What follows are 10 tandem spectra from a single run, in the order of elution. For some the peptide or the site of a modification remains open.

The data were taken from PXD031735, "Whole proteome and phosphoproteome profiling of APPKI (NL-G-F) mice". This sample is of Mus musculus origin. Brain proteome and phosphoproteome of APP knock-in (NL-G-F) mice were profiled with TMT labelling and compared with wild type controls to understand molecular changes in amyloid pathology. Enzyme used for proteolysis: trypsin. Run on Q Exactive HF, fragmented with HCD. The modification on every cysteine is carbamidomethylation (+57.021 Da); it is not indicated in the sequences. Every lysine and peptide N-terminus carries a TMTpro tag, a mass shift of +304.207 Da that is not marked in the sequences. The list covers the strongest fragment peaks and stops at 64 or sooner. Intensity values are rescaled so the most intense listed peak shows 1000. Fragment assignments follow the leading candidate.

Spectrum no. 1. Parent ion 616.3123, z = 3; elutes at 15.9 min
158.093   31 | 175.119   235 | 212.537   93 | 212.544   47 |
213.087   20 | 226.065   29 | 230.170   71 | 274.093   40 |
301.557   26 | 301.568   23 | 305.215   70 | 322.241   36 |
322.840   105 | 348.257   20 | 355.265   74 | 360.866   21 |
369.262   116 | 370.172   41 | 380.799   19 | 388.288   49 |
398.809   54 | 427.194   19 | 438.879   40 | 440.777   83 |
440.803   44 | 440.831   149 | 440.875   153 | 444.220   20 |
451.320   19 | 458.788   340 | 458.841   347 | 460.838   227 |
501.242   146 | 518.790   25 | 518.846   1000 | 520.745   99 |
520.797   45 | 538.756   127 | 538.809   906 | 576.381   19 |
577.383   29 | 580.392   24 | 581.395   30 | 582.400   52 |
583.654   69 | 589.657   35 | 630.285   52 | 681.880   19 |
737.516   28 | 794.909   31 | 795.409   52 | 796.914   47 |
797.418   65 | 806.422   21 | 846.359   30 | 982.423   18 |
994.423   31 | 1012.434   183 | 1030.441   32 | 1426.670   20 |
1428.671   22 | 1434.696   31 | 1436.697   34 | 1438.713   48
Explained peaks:
mz,ion
175.12,y(1) +R
444.22,y(4) +GPD
501.24,y(5) +G
630.29,y(6) +E
846.36,y(8) +SE
737.52,b(1) +K
369.26,b(1)(2+)
158.09,y(1)-17
370.17,y(3)-17
427.19,y(4)-17
1012.43,y(10)-98
681.88,b(8)-98(2+)
583.65,precursor-98(3+)
305.22,whole tag
Peptide call: KPS[Phospho]SEEGGPDR (probable, 95%) / KPSS[Phospho]EEGGPDR (unlikely, 5%)
The doubt is over which residue is modified.
PTMs: phosphorylation on S3; Matched intensity: 18%; Observed mass: 1845.915 Da

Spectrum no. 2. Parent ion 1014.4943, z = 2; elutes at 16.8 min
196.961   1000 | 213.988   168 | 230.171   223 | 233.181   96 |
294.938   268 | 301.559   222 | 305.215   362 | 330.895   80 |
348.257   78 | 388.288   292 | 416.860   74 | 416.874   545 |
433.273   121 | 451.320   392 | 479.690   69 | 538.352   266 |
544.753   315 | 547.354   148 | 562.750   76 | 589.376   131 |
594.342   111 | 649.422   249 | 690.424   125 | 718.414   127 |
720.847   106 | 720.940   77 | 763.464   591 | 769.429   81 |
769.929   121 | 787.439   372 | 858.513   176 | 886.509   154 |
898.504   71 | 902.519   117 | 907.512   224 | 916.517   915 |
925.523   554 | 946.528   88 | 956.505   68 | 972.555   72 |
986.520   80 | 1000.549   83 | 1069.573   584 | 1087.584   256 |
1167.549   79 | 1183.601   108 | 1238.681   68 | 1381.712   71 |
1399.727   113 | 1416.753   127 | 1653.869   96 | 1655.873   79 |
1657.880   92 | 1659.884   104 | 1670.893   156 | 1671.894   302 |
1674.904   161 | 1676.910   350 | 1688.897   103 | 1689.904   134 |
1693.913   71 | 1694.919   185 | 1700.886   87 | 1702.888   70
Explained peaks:
mz,ion
451.32,y(1) +K
538.35,y(2) +S
763.46,y(4) +PQ
433.27,b(1) +Q
589.38,b(2) +R
718.41,b(3) +E
946.53,y(7)-98
787.44,b(4)-98
886.51,b(5)-98
1000.55,b(7)-98
1167.55,b(8)-98
690.42,a(3)
305.22,whole tag
Peptide call: QRES[Phospho]VGGS[Phospho]PQSK (confident, 99%)
PTMs: phosphorylation on S4 and phosphorylation on S8; Matched intensity: 22%; Observed mass: 2026.974 Da

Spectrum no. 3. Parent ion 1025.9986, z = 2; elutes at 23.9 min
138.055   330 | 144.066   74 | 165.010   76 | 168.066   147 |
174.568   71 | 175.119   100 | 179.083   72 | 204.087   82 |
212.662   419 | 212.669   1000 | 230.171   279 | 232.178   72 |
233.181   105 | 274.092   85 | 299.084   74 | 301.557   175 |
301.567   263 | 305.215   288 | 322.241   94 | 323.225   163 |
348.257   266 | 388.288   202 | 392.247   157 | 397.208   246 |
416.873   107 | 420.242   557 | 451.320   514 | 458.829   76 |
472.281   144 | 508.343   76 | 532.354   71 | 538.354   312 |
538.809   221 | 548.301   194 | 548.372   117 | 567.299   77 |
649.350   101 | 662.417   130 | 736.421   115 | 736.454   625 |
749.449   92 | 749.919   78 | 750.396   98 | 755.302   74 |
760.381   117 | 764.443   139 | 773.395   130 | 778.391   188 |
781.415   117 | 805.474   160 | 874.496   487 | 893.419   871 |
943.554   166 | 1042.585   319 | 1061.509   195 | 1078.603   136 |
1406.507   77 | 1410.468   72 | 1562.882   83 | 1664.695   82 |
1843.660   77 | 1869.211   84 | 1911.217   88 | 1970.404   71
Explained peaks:
mz,ion
451.32,y(1) +K
538.35,y(2) +S
736.45,y(4) +PT
420.24,b(1) +D
548.30,b(2) +Q
649.35,b(3) +T
778.39,b(4) +E
893.42,b(5) +D
1061.51,b(7) +PA
805.47,y(5)-98
760.38,b(4)-18
392.25,a(1)
750.40,a(4)
305.22,whole tag
Peptide call: DQTEDPASS[Phospho]PTSK (probable, 95%)
PTMs: phosphorylation on S9; Matched intensity: 36%; Observed mass: 2049.983 Da

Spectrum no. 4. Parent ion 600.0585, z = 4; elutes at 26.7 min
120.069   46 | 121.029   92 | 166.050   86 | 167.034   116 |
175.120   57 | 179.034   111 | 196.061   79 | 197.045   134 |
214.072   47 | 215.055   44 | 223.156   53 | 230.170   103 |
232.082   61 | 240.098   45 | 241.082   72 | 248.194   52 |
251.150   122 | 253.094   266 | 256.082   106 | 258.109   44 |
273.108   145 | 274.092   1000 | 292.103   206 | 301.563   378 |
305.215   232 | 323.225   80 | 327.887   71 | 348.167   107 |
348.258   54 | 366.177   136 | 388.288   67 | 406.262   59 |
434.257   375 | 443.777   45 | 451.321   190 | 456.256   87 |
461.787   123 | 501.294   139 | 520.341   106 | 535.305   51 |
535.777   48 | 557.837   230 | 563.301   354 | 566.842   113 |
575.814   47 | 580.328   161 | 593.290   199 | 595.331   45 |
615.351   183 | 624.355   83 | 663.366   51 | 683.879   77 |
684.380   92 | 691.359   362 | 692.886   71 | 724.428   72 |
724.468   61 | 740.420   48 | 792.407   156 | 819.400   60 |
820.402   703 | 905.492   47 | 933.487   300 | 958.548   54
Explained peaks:
mz,ion
451.32,y(1) +K
434.26,b(1) +E
563.30,b(2) +E
691.36,b(3) +Q
820.40,b(4) +E
933.49,b(5) +L
535.78,b(6)(2+) +H
593.29,b(7)(2+) +D
520.34,y(2)-98
501.29,y(6)-98(2+)
557.84,y(7)-98(2+)
615.35,y(8)-98(2+)
683.88,y(9)-98(2+)
740.42,y(10)-98(2+)
406.26,a(1)
535.31,a(2)
663.37,a(3)
792.41,a(4)
905.49,a(5)
366.18,internal LHD
305.22,whole tag
684.38,y(9)-98(2+) 13C
Peptide call: EEQELHDIHSTRS[Phospho]K (likely, 70%) / EEQELHDIHS[Phospho]TRSK (unlikely, 15%) / EEQELHDIHST[Phospho]RSK (unlikely, 10%)
The doubt is over which residue is modified.
Observed mass: 2396.205 Da

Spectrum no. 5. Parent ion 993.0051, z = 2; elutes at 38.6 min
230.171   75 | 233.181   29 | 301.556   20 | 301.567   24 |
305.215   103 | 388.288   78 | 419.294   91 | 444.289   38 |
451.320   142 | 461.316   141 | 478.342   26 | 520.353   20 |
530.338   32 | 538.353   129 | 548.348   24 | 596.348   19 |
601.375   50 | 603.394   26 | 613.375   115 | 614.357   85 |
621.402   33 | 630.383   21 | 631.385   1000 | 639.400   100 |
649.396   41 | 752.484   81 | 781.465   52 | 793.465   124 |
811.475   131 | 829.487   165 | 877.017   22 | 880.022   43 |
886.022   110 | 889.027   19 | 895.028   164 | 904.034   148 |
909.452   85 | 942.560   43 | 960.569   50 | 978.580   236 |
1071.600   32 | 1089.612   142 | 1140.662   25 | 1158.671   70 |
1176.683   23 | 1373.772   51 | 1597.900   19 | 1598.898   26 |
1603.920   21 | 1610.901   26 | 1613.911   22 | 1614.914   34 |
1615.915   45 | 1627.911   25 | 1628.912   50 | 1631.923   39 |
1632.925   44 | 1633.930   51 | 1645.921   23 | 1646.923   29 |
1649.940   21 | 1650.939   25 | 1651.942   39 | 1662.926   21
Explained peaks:
mz,ion
451.32,y(1) +K
538.35,y(2) +S
639.40,y(3) +T
752.48,y(4) +L
978.58,y(6) +PE
461.32,b(1) +R
548.35,b(2) +S
960.57,y(6)-18
1158.67,y(8)-98
530.34,b(2)-18
631.39,b(3)-98
909.45,b(5)-98
520.35,a(2)
305.22,whole tag
Peptide call: RST[Phospho]PT[Phospho]PELTSK (confident, 98%)
PTMs: phosphorylation on T3 and phosphorylation on T5; Matched intensity: 46%; Observed mass: 1983.996 Da

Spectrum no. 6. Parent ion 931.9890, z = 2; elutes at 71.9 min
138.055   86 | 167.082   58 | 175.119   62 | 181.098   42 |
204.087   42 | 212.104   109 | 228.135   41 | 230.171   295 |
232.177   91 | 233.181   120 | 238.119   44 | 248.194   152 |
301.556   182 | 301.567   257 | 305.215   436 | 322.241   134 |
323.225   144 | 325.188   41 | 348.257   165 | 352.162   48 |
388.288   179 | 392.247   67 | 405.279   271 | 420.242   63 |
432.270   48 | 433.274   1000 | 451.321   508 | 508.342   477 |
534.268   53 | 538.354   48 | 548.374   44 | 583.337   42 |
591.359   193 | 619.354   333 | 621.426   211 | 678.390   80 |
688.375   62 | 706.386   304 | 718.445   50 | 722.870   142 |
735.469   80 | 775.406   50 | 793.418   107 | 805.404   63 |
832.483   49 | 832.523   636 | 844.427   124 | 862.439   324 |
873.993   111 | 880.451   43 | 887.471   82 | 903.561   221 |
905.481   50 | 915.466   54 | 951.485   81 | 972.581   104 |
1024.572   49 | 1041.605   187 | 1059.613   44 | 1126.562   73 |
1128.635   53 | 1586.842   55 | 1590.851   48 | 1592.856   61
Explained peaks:
mz,ion
451.32,y(1) +K
508.34,y(2) +G
621.43,y(3) +L
735.47,y(4) +N
832.52,y(5) +P
903.56,y(6) +A
433.27,b(1) +Q
619.35,b(2) +W
706.39,b(3) +S
793.42,b(4) +S
718.45,y(4)-17
972.58,y(7)-98
1059.61,y(8)-98
688.38,b(3)-18
775.41,b(4)-18
862.44,b(5)-98
405.28,a(1)
591.36,a(2)
678.39,a(3)
212.10,internal PN
228.14,internal NL
325.19,internal PNL
305.22,whole tag
Peptide call: QWSSS[Phospho]APNLGK (confident, 98%)
PTMs: phosphorylation on S5; Matched intensity: 60%; Observed mass: 1861.963 Da

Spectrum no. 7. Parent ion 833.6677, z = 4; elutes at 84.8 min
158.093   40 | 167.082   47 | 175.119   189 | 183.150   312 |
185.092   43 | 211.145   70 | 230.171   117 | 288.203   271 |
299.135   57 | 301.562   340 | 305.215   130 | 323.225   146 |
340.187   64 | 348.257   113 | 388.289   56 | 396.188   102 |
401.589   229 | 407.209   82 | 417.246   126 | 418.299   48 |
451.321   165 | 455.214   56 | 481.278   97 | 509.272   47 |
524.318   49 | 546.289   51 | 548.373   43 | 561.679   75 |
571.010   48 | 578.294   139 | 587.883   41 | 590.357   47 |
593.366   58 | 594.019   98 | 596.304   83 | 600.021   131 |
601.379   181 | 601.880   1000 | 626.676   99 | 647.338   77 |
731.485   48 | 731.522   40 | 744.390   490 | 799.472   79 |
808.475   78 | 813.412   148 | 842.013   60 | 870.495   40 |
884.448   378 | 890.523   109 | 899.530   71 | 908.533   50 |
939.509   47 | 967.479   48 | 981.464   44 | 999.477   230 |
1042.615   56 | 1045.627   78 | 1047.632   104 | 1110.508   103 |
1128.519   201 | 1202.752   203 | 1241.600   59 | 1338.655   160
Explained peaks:
mz,ion
175.12,y(1) +R
288.20,y(2) +L
417.25,y(3) +E
546.29,y(4) +E
647.34,y(5) +T
744.39,y(6) +P
590.36,b(2) +ER
158.09,y(1)-17
813.41,y(7)-98
407.21,y(7)-98(2+)
884.45,y(8)-98
999.48,y(9)-98
1128.52,y(10)-98
1241.60,y(11)-98
1338.66,y(12)-98
967.48,y(18)-98(2+)
1202.75,b(5)-98
601.88,b(5)-98(2+)
799.47,b(9)-98(2+)
899.53,b(11)-98(2+)
939.51,b(11)-18(2+)
167.08,internal PS-18
183.15,internal PI-28
185.09,internal PS
211.15,internal PI
299.14,internal PSN
340.19,internal PIE
396.19,internal PPSN
455.21,internal PIED
509.27,internal PPSNL
596.30,internal PPSNLS
305.22,whole tag
Peptide call: ERPKT[Phospho]PPSNLSPIEDAS[Phospho]PTEELR (probable, 95%)
PTMs: phosphorylation on T5 and phosphorylation on S17; Matched intensity: 62%; Observed mass: 3330.642 Da

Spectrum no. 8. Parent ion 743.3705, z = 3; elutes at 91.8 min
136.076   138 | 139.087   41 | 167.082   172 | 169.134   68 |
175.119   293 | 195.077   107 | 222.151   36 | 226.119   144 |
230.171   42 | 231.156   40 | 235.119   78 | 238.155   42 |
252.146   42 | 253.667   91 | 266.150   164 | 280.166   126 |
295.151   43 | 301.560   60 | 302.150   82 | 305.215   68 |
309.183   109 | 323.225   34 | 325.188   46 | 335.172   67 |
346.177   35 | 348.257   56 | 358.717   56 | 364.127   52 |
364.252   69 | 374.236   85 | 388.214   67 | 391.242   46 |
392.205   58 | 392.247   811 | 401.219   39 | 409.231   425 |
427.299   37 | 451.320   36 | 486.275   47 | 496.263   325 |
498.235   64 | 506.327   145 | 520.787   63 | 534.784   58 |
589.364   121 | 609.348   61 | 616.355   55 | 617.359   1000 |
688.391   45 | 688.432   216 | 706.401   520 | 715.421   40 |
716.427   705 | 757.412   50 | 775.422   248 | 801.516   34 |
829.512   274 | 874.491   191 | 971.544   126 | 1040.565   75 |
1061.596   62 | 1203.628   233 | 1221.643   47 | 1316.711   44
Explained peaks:
mz,ion
175.12,y(1) +R
409.23,y(3) +PH
496.26,y(4) +S
609.35,y(5) +L
706.40,y(6) +P
392.25,b(1) +S
617.36,b(3) +PQ
716.43,b(4) +V
829.51,b(5) +L
295.15,y(2)-17
392.21,y(3)-17
688.39,y(6)-18
775.42,y(7)-98
388.21,y(7)-98(2+)
874.49,y(8)-98
971.54,y(9)-98
486.28,y(9)-98(2+)
1061.60,b(7)-98
364.25,a(1)
589.36,a(3)
688.43,a(4)
801.52,a(5)
226.12,internal PQ
235.12,internal PH
325.19,internal PQV
364.13,internal S[Phospho]PV
136.08,imm Y
305.22,whole tag
Peptide call: SPQVLYS[Phospho]PVS[Phospho]PLSPHR (confident, 98%)
PTMs: phosphorylation on S7 and phosphorylation on S10; Matched intensity: 71%; Observed mass: 2227.090 Da

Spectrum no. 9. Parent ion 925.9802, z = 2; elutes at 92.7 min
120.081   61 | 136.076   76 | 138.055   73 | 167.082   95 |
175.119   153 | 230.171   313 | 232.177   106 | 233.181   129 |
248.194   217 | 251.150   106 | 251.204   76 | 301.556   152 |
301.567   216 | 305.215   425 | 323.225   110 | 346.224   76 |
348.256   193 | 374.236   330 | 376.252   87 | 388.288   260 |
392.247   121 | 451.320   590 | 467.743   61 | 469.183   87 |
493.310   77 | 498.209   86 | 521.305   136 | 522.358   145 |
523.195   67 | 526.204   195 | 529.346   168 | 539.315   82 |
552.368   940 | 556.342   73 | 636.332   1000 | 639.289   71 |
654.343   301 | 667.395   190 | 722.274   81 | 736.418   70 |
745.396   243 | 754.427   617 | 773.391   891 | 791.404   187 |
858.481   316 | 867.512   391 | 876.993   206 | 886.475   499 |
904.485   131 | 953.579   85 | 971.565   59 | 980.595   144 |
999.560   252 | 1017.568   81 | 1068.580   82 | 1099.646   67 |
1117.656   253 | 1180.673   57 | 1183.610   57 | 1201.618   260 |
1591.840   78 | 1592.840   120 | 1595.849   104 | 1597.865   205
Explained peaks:
mz,ion
451.32,y(1) +K
552.37,y(2) +T
667.40,y(3) +D
754.43,y(4) +S
867.51,y(5) +I
980.60,y(6) +L
1117.66,y(7) +H
736.42,y(4)-18
1099.65,y(7)-18
521.31,b(2)-98
636.33,b(3)-98
773.39,b(4)-98
886.48,b(5)-98
999.56,b(6)-98
1201.62,b(8)-98
876.99,precursor-98(2+)
251.15,internal HL
120.08,imm F
305.22,whole tag
Peptide call: S[Phospho]FDHLISDTK (confident, 99%)
PTMs: phosphorylation on S1; Matched intensity: 54%; Observed mass: 1849.946 Da

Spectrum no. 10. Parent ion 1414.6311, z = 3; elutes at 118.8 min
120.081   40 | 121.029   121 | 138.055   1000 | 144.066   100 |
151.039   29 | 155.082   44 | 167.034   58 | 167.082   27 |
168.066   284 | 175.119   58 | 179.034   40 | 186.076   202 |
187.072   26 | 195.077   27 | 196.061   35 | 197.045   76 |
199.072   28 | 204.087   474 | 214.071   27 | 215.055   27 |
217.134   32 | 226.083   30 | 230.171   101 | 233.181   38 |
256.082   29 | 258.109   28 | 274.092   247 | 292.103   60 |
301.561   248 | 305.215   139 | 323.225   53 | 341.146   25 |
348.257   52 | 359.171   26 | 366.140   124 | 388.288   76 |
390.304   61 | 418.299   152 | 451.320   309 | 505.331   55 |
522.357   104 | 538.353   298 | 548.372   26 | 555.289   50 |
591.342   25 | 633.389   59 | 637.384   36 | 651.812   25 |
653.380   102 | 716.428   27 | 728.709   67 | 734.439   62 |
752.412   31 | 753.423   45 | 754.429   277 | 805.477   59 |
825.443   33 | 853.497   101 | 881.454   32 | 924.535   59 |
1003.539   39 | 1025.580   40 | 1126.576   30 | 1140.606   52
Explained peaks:
mz,ion
451.32,y(1) +K
538.35,y(2) +S
653.38,y(3) +D
754.43,y(4) +T
853.50,y(5) +V
924.54,y(6) +A
1025.58,y(7) +T
1140.61,y(8) +D
418.30,b(1) +L
505.33,b(2) +S
633.39,b(3) +Q
734.44,b(4) +T
805.48,b(5) +A
716.43,b(4)-18
1003.54,b(7)-98
390.30,a(1)
258.11,internal GEA
120.08,imm F
305.22,whole tag
Peptide call: LSQTAS[Phospho]EDSDVFGEADAIQNNGTS[Phospho]AEDTAVTDSK (unlikely, 25%) / LSQTAS[Phospho]EDS[Phospho]DVFGEADAIQNNGTSAEDTAVTDSK (unlikely, 20%) / LSQTASEDS[Phospho]DVFGEADAIQNNGTS[Phospho]AEDTAVTDSK (unlikely, 15%) / LSQTAS[Phospho]EDSDVFGEADAIQNNGT[Phospho]SAEDTAVTDSK (unlikely, 15%)
The doubt is over which residue is modified.
Observed mass: 4240.871 Da